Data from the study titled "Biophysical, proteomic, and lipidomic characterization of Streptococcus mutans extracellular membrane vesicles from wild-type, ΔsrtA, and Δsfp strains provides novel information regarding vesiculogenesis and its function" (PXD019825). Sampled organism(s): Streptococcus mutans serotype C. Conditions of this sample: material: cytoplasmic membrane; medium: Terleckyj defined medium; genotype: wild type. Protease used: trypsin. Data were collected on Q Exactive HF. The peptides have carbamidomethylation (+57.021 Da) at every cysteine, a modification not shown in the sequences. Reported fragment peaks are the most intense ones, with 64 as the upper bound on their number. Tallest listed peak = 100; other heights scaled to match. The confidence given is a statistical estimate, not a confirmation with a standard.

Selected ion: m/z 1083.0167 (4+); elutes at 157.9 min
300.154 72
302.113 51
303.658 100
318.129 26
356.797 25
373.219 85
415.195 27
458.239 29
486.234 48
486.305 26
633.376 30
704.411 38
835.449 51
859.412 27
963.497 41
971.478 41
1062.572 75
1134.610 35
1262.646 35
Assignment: ALDWLTDTYVDAMNIIHYM[Oxidation]TDKYNYEAVQMAFLPTR - possible; else ALDWLTDTYVDAM[Oxidation]NIIHYMTDKYNYEAVQMAFLPTR - possible
From protein: Formate acetyltransferase (pfl, Q59934) | Protein positions: 482-517 | Organism: Streptococcus mutans
Labelled peaks (top candidate): y3 at 373.22, y9 at 1062.57, b3 at 300.15, y7 at 835.45, int. DW at 302.11, b4 at 486.23, y8 at 963.50, y6 at 704.41, y11 at 1262.65, y5 at 633.38, a4 at 458.24, int. LDW at 415.20, y4 at 486.31, int. TDT at 318.13